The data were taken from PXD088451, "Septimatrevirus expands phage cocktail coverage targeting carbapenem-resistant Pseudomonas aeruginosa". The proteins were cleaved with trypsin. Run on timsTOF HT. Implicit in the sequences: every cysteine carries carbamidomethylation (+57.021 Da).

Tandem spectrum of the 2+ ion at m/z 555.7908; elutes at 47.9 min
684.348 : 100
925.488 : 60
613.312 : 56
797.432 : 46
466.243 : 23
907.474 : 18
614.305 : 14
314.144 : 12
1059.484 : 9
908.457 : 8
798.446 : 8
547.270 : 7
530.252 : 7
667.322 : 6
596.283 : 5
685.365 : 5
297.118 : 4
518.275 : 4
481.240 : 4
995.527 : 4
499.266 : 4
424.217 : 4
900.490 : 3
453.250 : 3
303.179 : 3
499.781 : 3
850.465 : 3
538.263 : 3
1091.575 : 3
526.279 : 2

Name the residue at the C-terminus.
Arginine, symbol R.

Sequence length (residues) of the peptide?
Number of residues: 9.

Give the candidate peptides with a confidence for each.
GQQLAFYQR - very strong

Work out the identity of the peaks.
303.179 y2
466.243 y3
613.312 y4
684.348 y5
797.432 y6
925.488 y7
314.144 b3
596.283 y4-NH3
667.322 y5-NH3
908.457 y7-NH3
297.118 b3-NH3
481.240 b5-NH3

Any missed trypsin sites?
None were missed.

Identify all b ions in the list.
b3.